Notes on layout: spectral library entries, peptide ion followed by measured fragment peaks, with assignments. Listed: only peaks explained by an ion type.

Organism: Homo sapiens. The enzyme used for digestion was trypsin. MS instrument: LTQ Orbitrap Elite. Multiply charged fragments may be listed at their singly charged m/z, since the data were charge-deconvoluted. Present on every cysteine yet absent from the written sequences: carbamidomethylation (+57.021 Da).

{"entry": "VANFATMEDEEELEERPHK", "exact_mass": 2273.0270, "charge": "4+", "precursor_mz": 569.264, "productMz": [120.0811, 143.1188, 147.1131, 171.1123, 173.0925, 259.0929, 285.1561, 432.2285, 454.7508, 586.2972, 639.3102, 697.3210, 705.8259, 835.8685, 1037.5424, 1166.5812, 1295.6246, 1521.6904, 1539.6934], "relInt": [358, 138, 220, 172, 136, 126, 221, 141, 144, 225, 165, 166, 680, 137, 360, 457, 336, 446, 999], "label": ["immonium F", "a2", "y1", "b2", "internal AT", "internal EE", "b3", "b4", "y7++", "b6-H2O", "y10-H2O++", "y11-NH3++", "y11++", "y13++", "y8", "y9", "y10", "y12-H2O", "y12"]}
Estimated confidence: 0.99